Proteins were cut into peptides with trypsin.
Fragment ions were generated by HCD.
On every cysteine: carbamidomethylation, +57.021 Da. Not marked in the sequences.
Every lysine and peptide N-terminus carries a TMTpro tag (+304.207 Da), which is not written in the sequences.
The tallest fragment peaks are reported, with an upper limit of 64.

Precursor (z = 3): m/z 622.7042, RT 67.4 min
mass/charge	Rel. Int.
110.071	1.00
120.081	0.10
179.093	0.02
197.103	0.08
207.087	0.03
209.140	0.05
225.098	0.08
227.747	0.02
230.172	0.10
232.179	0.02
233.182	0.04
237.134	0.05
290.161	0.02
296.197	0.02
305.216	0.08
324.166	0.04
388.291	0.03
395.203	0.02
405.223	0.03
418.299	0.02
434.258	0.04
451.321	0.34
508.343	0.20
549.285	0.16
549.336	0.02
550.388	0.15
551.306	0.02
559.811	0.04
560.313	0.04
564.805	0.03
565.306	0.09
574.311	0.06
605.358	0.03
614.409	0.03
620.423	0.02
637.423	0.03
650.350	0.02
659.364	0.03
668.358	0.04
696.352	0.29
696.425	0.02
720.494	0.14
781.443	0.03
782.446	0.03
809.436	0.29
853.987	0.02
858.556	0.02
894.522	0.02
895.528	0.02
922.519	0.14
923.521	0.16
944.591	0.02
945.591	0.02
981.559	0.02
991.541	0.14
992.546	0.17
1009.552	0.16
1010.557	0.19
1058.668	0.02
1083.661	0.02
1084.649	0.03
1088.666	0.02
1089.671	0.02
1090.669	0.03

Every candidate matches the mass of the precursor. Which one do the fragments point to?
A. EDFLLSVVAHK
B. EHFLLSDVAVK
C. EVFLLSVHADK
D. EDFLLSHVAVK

Answer: D, EDFLLSHVAVK.

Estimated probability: 99%
Marked peaks:
451.321	y1
550.388	y2
720.494	y4
944.591	y6
434.258	b1
549.285	b2
696.352	b3
809.436	b4
922.519	b5
1009.552	b6
991.541	b6-18
564.805	b7-18^2+
668.358	a3
781.443	a4
894.522	a5
981.559	a6
197.103	SH-28 internal
207.087	SH-18 internal
209.140	HV-28 internal
225.098	SH internal
237.134	HV internal
324.166	SHV internal
395.203	SHVA internal
110.071	immonium H
120.081	immonium F
305.216	tag ion
895.528	a5 13C
923.521	b5 13C
992.546	b6-18 13C
1010.557	b6 13C